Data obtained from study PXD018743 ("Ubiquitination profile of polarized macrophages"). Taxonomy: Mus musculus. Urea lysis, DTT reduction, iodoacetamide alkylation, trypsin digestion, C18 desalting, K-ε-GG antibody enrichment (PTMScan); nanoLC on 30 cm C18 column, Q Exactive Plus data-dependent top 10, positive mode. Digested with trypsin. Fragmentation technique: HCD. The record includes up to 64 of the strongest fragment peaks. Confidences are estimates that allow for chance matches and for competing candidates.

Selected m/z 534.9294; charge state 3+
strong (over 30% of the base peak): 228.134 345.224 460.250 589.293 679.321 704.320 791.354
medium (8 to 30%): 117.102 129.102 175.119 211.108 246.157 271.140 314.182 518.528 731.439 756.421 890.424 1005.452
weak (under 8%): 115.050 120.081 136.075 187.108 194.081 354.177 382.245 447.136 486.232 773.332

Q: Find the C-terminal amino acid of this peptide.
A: R, that is, arginine.

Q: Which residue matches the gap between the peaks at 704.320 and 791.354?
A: The peaks are 87.034 apart, matching serine (S) with residue mass 87.032.

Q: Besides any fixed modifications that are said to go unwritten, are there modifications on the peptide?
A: Yes. Modification list: a diglycine remnant of ubiquitin on K4.

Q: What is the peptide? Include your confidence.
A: VQQK[GG]DVSDEDVAR (high)

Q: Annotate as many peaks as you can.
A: y1 at 175.12, y2 at 246.16, y3 at 345.22, y4 at 460.25, y5 at 589.29, y6 at 704.32, y7 at 791.35, y8 at 890.42, y9 at 1005.45, b2 at 228.13, b11++ at 679.32, y7-H2O at 773.33, b2-NH3 at 211.11, int(VS) at 187.11, int(SDED) at 447.14, int(QK[GG]D) at 486.23

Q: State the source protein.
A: Vacuolar protein sorting-associated protein 16 homolog (Vps16, G3X8X7), residues 493 to 505.